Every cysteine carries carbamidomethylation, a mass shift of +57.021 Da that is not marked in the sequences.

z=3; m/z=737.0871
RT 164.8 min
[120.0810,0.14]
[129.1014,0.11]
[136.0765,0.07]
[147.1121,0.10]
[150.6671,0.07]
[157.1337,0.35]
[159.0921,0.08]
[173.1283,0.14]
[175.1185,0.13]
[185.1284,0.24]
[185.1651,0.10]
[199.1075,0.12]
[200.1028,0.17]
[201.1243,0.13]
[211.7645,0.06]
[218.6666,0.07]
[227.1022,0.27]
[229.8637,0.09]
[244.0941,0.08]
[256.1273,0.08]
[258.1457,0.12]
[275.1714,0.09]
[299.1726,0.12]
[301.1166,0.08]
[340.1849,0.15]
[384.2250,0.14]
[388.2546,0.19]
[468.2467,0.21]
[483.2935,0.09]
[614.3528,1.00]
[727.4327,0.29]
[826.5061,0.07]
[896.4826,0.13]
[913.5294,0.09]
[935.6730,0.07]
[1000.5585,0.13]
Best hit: AIAQVLDQGLSLSSVIPELQK
Est. probability: 99%
PTMs: none | Elemental formula: C98H169N25O32 | Monoisotopic mass: 2208.2365 Da | Error: +1.3 ppm | Backbone bonds with an ion: 12 of 20 | Protein: Ribosomal RNA small subunit methyltransferase B (rsmB, B4F1L5) | Position in protein: 14-34 | Precursor neutral mass: 2208.239 Da | Stretches of unproven order: A1-I2, A3-Q4, L6-G9, L10-L12, P17-E18
Explained peaks:
[120.0810,0.14] "?"
[129.1014,0.11] "y1-H2O+"
[136.0765,0.07] "?"
[147.1121,0.10] "y1+"
[150.6671,0.07] "?"
[157.1337,0.35] "a2+"
[159.0921,0.08] "?"
[173.1283,0.14] "int. LS-CO"
[175.1185,0.13] "?"
[185.1284,0.24] "b2+"
[185.1651,0.10] "?"
[199.1075,0.12] "int. PE-CO"
[200.1028,0.17] "int. AQ"
[201.1243,0.13] "int. LS"
[211.7645,0.06] "?"
[218.6666,0.07] "?"
[227.1022,0.27] "int. PE"
[229.8637,0.09] "?"
[244.0941,0.08] "int. DQ"
[256.1273,0.08] "?"
[258.1457,0.12] "y2-NH3+"
[275.1714,0.09] "y2+"
[299.1726,0.12] "int. AQV"
[301.1166,0.08] "int. DQG"
[340.1849,0.15] "int. IPE"
[384.2250,0.14] "b4+"
[388.2546,0.19] "y3+"
[468.2467,0.21] "int. PELQ"
[483.2935,0.09] "b5+"
[614.3528,1.00] "y5+"
[727.4327,0.29] "y6+"
[826.5061,0.07] "y7+"
[896.4826,0.13] "b9+"
[913.5294,0.09] "y8+"
[935.6730,0.07] "?"
[1000.5585,0.13] "y9+"

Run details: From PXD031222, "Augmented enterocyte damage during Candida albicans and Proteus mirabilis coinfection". The study's record names Candida albicans and Proteus mirabilis HI4320. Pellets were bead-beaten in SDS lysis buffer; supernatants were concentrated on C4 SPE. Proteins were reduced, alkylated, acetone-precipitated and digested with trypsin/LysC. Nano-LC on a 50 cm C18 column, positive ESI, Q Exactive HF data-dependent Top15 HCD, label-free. The sample: strain: HI4320; medium: KBM cell culture medium; treatment: none (unconditioned medium); time: 5 h. Protein cleavage by trypsin. Source instrument: Q Exactive HF.